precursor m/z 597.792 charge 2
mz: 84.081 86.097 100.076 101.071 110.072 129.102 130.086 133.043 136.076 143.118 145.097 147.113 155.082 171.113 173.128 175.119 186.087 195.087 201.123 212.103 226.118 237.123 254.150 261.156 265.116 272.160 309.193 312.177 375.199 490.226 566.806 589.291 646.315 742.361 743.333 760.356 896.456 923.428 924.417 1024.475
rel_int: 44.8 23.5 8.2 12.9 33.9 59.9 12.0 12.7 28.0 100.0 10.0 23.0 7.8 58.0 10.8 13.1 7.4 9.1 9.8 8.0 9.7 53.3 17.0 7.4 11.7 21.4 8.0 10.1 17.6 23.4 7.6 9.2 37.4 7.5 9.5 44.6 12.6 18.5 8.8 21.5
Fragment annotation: 147.113 = y1, 261.156 = y2, 375.199 = y3, 490.226 = y4, 589.291 = y5, 646.315 = y6, 760.356 = y7, 923.428 = y8, 1024.475 = y9, 171.113 = b2, 272.160 = b3, 129.102 = y1-H2O, 130.086 = y1-NH3, 743.333 = y7-NH3, 254.150 = b3-H2O, 143.118 = a2, 173.128 = internal VT-CO, 201.123 = internal VT, 237.123 = internal TY-CO, 265.116 = internal TY, 84.081 = imm. K-NH3, 136.076 = imm. Y
Ranked matches:
#1 AVTYNGVDNNK (confidence 0.99)
Chemical formula: C50H79N15O19
Stretches of unproven order: A1-V2

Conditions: Sample source (organism): Homo sapiens. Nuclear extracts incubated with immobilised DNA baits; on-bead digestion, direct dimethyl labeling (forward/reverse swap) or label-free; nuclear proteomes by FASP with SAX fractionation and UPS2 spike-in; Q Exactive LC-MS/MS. Recorded for this sample: material: peripheral blood mononuclear cell nuclear extract; treatment: none (nuclear proteome); extract: nuclear extract, FASP digest; method: label-free, SAX fractionation; fraction: SAX pH 11. Ion dissociation was performed by HCD.